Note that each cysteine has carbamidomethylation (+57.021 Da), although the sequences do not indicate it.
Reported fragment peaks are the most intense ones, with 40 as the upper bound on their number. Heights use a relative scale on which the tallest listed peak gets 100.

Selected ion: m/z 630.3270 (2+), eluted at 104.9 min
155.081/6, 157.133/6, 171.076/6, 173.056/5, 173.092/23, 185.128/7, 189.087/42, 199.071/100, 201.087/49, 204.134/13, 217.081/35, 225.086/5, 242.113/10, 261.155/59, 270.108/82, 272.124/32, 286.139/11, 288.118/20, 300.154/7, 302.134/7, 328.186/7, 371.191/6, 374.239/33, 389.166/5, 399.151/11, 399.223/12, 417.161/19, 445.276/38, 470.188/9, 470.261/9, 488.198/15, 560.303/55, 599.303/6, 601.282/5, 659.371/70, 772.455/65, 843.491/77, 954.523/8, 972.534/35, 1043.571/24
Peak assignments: 155.081 internal-TA-H2O; 157.133 internal-AL-CO; 173.092 internal-TA; 185.128 internal-AL; 189.087 a2+; 199.071 b2-H2O+; 201.087 internal-AE; 204.134 y2+; 217.081 b2+; 261.155 y3+; 270.108 b3-H2O+; 272.124 internal-AEA; 286.139 internal-VDA; 288.118 b3+; 300.154 internal-DAL; 302.134 internal-TAE; 328.186 internal-LVD; 374.239 y4+; 389.166 a4+; 399.151 b4-H2O+; 399.223 internal-ALVD; 417.161 b4+; 445.276 y5+; 470.188 b5-H2O+; 488.198 b5+; 560.303 y6+; 601.282 b6+; 659.371 y7+; 772.455 y8+; 843.491 y9+; 954.523 y10-H2O+; 972.534 y10+; 1043.571 y11+
Shortlist:
#1 DTAEALVDALGGK - near certain
Theoretical neutral mass: 1258.6405 Da; Bond coverage: 10 of 12; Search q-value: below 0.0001; Order not shown by the fragments: D1-T2, G12-K13

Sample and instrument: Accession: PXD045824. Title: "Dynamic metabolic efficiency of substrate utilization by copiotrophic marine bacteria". The study's record names Alteromonas macleodii and Ruegeria pomeroyi DSS-3. Recorded for this sample: strain: DSS-3; material: cells; medium: acetate. Peptides were generated by digestion with trypsin. Instrument = Orbitrap Fusion.